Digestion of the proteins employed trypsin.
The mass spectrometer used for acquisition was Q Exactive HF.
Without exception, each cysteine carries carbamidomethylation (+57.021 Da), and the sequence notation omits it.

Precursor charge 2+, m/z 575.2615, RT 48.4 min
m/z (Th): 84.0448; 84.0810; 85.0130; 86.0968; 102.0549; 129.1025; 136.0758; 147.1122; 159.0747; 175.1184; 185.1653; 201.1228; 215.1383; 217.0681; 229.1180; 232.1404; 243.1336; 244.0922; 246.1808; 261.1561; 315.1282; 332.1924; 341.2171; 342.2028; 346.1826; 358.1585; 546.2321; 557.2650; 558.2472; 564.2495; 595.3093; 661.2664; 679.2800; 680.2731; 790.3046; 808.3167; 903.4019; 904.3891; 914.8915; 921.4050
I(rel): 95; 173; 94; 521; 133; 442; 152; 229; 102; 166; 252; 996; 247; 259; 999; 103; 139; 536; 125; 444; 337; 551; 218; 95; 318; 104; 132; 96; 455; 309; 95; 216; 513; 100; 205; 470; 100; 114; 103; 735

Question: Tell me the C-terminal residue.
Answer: R = arginine.

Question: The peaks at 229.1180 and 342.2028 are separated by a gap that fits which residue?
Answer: For a gap of 113.0848, the match is leucine or isoleucine (L/I), with residue mass 113.0841.

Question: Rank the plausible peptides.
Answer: VELEDW[Dioxidation]NGR
Posterior probability: 90%

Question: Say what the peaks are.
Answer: 84.0448 [imm(E-H2O)], 86.0968 [imm(L/I)], 102.0549 [imm(E)], 175.1184 [y1], 201.1228 [a2], 215.1383 [int(EL-CO)], 229.1180 [b2], 232.1404 [y2], 243.1336 [int(EL)], 342.2028 [b3], 346.1826 [y3], 358.1585 [int(LED)], 564.2495 [y4], 661.2664 [y5-H2O], 679.2800 [y5], 790.3046 [y6-H2O], 808.3167 [y6], 903.4019 [y7-H2O], 904.3891 [y7-NH3], 921.4050 [y7]